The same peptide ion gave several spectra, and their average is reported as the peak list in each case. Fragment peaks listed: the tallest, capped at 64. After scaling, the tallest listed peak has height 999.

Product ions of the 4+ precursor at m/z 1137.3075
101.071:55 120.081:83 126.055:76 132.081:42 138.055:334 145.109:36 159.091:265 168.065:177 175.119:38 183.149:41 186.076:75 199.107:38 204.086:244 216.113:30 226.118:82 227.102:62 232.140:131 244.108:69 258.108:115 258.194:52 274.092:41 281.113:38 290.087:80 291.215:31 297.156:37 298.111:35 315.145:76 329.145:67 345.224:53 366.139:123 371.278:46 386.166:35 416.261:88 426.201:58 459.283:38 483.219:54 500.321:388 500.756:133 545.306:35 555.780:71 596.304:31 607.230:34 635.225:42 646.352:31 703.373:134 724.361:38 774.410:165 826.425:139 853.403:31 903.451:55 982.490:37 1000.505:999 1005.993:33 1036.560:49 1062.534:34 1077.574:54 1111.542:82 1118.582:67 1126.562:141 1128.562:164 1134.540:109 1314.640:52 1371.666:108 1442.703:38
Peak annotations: [(175.119, "y1 +R"), (232.140, "y2 +G"), (345.224, "y3 +L"), (416.261, "y4 +A"), (545.306, "y5 +E"), (646.352, "y6 +T"), (703.373, "y7 +G"), (774.410, "y8 +A"), (903.451, "y9 +E"), (1000.505, "y10 +P"), (500.756, "y10++"), (1128.562, "y11 +Q"), (1314.640, "y12 +W"), (1371.666, "y13 +G"), (1442.703, "y14 +A"), (258.194, "b1 +[iTRAQ4plex]-L"), (371.278, "b2 +L"), (500.321, "b3 +E"), (1134.540, "b8"), (1005.993, "b16++"), (1062.534, "b17++ +L"), (1126.562, "b18++ +Q"), (982.490, "y10-H2O"), (1111.542, "y11-NH3"), (555.780, "y11-H2O++"), (826.425, "b6-H3PO4"), (1036.560, "b8-H3PO4"), (1077.574, "b18-H3PO4++"), (199.107, "EP-CO internal"), (216.113, "GW-CO internal"), (226.118, "QP internal"), (227.102, "EP internal"), (244.108, "GW internal"), (258.108, "QE internal"), (297.156, "PQA internal"), (315.145, "WQ internal"), (329.145, "QAE internal"), (386.166, "QAEG internal"), (426.201, "PQAE internal"), (483.219, "PQAEG internal"), (596.304, "PQAEGI internal"), (635.225, "PC[Carbamidomethyl]S[Phospho]PI internal"), (101.071, "imm. Q"), (159.091, "imm. W"), (145.109, "cleaved tag")]
First choice: [iTRAQ4plex]-LLEPC[Carbamidomethyl]S[Phospho]PIPILTDAHELQPQAEGIQEAGWQPEAGTEALGR [99%]
Modifications: an iTRAQ 4-plex tag on the N-terminus, carbamidomethylation on C5 and phosphorylation on S6 | Monoisotopic mass: 4545.2009 Da | Share of listed intensity explained: 74% | Backbone bonds with an ion: 21 of 39 | Source protein: Nestin (Nes, Q6P5H2) | Taxon: Mus musculus

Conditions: The sample was obtained from Mus musculus. The fragments were produced by HCD.